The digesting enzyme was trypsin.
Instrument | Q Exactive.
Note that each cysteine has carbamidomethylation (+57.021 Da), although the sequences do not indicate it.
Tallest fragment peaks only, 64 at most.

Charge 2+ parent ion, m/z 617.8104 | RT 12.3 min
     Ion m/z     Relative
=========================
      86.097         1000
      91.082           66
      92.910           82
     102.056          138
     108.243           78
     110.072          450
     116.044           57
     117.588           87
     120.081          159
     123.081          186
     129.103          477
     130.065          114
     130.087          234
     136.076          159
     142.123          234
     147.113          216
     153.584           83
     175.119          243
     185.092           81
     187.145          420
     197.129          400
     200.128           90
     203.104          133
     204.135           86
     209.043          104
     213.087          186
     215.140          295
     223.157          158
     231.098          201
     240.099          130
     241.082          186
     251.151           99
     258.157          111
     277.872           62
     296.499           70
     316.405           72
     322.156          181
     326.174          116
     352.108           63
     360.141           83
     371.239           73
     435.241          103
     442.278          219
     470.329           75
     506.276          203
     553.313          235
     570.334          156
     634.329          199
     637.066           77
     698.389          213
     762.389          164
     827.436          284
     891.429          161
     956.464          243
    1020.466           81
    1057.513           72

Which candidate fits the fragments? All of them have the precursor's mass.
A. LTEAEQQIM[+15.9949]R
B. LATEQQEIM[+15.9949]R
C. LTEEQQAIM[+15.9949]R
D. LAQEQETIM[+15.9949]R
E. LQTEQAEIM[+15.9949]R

Candidate C. The matched b and y ions number 6 for A, 3 for B, 9 for C, 3 for D and 3 for E.

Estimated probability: 0.99
Assignments: 86.097 -> immonium L/I; 102.056 -> immonium E; 175.119 -> y1; 187.145 -> a2; 197.129 -> b2-H2O; 215.140 -> b2; 258.157 -> y2-CH4SO; 322.156 -> y2; 326.174 -> b3-H2O; 360.141 -> internal TEE; 371.239 -> y3-CH4SO; 435.241 -> y3; 442.278 -> y4-CH4SO; 506.276 -> y4; 570.334 -> y5-CH4SO; 634.329 -> y5; 762.389 -> y6; 827.436 -> y7-CH4SO; 891.429 -> y7; 1020.466 -> y8